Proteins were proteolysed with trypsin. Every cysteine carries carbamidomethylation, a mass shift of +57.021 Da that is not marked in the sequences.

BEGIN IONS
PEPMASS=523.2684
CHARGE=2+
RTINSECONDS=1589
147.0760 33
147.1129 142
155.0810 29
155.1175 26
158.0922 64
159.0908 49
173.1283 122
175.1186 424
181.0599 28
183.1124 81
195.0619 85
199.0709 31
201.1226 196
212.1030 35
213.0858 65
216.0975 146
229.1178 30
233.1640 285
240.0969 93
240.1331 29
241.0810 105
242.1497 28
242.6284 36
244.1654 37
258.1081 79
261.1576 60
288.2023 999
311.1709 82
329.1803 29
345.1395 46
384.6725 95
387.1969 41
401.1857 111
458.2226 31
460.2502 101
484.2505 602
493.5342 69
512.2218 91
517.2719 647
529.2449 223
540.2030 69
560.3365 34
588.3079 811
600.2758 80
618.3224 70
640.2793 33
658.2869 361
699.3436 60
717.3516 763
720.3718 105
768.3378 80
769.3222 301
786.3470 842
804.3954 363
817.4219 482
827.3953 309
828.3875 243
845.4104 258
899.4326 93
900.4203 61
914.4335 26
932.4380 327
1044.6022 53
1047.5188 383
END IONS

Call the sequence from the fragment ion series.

Neutral precursor mass: 1044.522 Da, from m/z 523.2684 at charge 2+.

y series (read from the C-terminus; start 19.018, water plus a proton):
y1 175.1186: +156.1008 = R
y2 288.2023: +113.0837 = L/I
y4 460.2502: +172.0479 = a gap (could be D + G, in either order)
y5 517.2719: +57.0217 = G
y6 588.3079: +71.0360 = A
y7 717.3516: +129.0437 = E
y8 845.4104: +128.0588 = Q
y9 932.4380: +87.0276 = S
Taking the last y ion from MH+ leaves 113.09 = L/I

Take a proton (1.007) as the start and read the b series from the N-terminus:
b2 201.1226: +200.1153 = a gap (could be L/I + S, or T + V, in either order)
b3 329.1803: +128.0577 = Q
b4 458.2226: +129.0423 = E

From these steps alone: LSQEAG{172.0479}LR. I and L are not distinguished.

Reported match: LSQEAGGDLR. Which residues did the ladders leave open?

GD weighs 172.048, for the gap of 172.0479.
Calculated mass 1044.520 Da; observed 1044.522 Da.

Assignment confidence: confident, 99%
Annotated peaks: 175.12 y(1); 288.20 y(2); 460.25 y(4); 517.27 y(5); 588.31 y(6); 717.35 y(7); 845.41 y(8); 932.44 y(9); 201.12 b(2); 329.18 b(3); 458.22 b(4); 158.09 y(1)-NH3; 699.34 y(7)-H2O; 827.40 y(8)-H2O; 828.39 y(8)-NH3; 914.43 y(9)-H2O; 183.11 b(2)-H2O; 311.17 b(3)-H2O; 173.13 a(2); 216.10 internal SQ; 229.12 internal DL; 240.10 internal QE-H2O; 258.11 internal QE; 345.14 internal SQE